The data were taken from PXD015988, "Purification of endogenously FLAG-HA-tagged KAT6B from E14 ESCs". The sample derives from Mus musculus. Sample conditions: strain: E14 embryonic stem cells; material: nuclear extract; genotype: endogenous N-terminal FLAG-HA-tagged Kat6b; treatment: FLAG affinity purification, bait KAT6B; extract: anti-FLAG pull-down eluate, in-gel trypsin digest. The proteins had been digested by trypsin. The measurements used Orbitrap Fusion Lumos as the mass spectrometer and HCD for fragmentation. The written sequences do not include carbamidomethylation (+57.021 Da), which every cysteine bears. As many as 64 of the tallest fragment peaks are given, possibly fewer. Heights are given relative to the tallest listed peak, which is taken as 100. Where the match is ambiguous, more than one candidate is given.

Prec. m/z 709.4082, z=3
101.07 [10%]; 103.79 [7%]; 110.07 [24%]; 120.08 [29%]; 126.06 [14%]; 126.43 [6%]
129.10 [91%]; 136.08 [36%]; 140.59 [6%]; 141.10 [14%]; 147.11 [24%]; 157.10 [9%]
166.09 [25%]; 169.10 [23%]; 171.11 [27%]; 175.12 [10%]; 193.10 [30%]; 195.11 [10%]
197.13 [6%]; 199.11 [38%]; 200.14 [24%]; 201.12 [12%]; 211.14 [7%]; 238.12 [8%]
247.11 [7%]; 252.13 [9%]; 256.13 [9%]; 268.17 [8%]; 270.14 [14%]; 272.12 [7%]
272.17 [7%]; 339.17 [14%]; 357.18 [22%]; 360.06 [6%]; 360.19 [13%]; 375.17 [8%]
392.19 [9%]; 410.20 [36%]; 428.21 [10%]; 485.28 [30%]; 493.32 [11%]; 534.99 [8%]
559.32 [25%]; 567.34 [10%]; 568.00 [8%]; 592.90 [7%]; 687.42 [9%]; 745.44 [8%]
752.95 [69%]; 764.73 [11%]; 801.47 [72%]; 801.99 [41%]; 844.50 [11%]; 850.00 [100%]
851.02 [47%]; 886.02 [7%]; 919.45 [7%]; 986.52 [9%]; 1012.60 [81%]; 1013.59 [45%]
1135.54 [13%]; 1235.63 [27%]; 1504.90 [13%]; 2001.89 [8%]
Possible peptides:
1. TPASAPPPPVAKPAVFIPVNR [99%]
Modifications: none | Formula: C100H160N26O25 | Precursor mass error: -1.0 ppm | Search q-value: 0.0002 | Protein: DEAH (Asp-Glu-Ala-His) box polypeptide 37 (Dhx37, Q6NZL1) | Protein positions: 217-237 | Protein's organism: Mus musculus | Observed mass: 2125.203 Da
What each peak is: 175.12 y1; 485.28 y4; 745.44 y6; 844.50 y7; 1012.60 y9; 1504.90 y14; 752.95 y14^2; 801.47 y15^2; 850.00 y16^2; 199.11 b2; 270.14 b3; 357.18 b4; 428.21 b5; 986.52 b11; 252.13 b3-18; 339.17 b4-18; 410.20 b5-18; 171.11 a2; 141.10 internal-PA-28; 169.10 internal-PA; 195.11 internal-PP; 197.13 internal-PV; 200.14 internal-AK; 211.14 internal-IP; 238.12 internal-PAS-18; 256.13 internal-PAS; 268.17 internal-PVA; 493.32 internal-PPVAK; 559.32 internal-PPPPVA; 120.08 Imm-F